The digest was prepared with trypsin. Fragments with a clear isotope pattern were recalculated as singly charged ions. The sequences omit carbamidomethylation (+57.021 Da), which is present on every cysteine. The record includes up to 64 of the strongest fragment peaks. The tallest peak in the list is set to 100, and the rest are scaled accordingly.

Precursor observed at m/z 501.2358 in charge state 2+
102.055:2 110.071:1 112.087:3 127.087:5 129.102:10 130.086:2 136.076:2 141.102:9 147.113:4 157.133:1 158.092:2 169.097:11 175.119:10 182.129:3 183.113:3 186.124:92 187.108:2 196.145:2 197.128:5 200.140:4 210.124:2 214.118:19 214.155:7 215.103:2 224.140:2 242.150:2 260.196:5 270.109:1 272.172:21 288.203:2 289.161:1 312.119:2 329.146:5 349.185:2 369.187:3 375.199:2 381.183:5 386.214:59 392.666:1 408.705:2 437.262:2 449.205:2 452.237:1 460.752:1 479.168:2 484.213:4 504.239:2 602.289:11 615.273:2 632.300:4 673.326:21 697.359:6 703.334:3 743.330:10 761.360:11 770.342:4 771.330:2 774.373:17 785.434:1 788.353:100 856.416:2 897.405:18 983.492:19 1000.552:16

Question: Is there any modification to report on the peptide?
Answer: Modifications to report: none.

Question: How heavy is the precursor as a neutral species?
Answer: M = (m/z − 1.00728) × 2 = 1000.457 Da.

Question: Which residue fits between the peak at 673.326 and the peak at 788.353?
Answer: The two peaks differ by 115.027; this matches aspartate (D), residue mass 115.027.

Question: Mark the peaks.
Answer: 175.12 is y1, 289.16 is y2, 386.21 is y3, 602.29 is y5, 673.33 is y6, 788.35 is y7, 214.12 is b2, 329.15 is b3, 158.09 is y1-NH3, 369.19 is y3-NH3, 770.34 is y7-H2O, 771.33 is y7-NH3, 312.12 is b3-NH3, 186.12 is a2, 187.11 is internal VD-CO, 215.10 is internal VD, 112.09 is imm R-NH3

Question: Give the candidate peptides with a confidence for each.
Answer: {"NVDATDPNR": "99%"}

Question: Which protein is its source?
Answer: RNA polymerase-associated protein RTF1 homolog (LOC104245613, A0A1U7YJX7, Nicotiana sylvestris), residues 321 to 329 (not unique: other genes encoding it, 2).

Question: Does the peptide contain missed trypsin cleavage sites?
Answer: Missed sites: 0.

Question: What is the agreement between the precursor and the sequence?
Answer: Theoretical m/z 501.2360; mass error -0.3 ppm.